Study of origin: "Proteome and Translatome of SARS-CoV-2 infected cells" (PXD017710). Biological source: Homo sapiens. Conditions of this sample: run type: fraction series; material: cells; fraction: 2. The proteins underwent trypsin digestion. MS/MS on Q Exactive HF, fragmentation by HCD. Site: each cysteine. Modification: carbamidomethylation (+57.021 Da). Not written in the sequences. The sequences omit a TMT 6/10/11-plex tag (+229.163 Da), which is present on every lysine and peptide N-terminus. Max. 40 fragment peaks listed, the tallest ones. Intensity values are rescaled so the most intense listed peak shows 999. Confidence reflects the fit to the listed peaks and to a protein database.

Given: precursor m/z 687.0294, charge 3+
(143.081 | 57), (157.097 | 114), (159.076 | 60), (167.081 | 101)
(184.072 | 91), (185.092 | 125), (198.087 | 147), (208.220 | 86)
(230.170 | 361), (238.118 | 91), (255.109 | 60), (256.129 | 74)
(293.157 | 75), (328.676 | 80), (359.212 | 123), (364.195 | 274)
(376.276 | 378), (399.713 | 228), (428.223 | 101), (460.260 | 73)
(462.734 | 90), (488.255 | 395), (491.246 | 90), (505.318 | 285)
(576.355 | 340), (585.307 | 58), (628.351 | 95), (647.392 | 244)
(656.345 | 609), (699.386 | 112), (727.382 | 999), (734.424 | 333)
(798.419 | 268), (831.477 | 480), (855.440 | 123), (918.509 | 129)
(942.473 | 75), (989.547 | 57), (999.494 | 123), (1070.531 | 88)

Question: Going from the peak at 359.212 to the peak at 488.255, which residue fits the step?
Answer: The match is glutamate (E): gap 129.043, residue mass 129.043.

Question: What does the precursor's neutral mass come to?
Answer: 2058.066 Da [(m/z − 1.00728) × 3].

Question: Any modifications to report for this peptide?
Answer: The answer is no.

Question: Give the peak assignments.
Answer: 376.276 = y1+, 505.318 = y2+, 576.355 = y3+, 647.392 = y4+, 734.424 = y5+, 831.477 = y6+, 918.509 = y7+, 989.547 = y8+, 359.212 = b1+, 488.255 = b2+, 585.307 = b3+, 656.345 = b4+, 727.382 = b5+, 798.419 = b6+, 855.440 = b7+, 942.473 = b8+, 999.494 = b9+, 1070.531 = b10+, 460.260 = a2+, 628.351 = a4+, 699.386 = a5+, 143.081 = internal AA, 157.097 = internal SP-CO, 159.076 = internal AS, 167.081 = internal SP-H2O, 185.092 = internal SP, 238.118 = internal ASP-H2O, 256.129 = internal ASP, 230.170 = intact tag

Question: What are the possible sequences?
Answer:
#1 EEPAAAGSGAASPSAAEK 0.99

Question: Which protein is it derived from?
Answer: Myristoylated alanine-rich C-kinase substrate (MARCKS, P29966), residues 70 to 87.

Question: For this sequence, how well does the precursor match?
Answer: Computed m/z 687.0284, giving +1.4 ppm error.

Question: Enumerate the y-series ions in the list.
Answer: y1, y2, y3, y4, y5, y6, y7 and y8.

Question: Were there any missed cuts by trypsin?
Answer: No missed cleavages.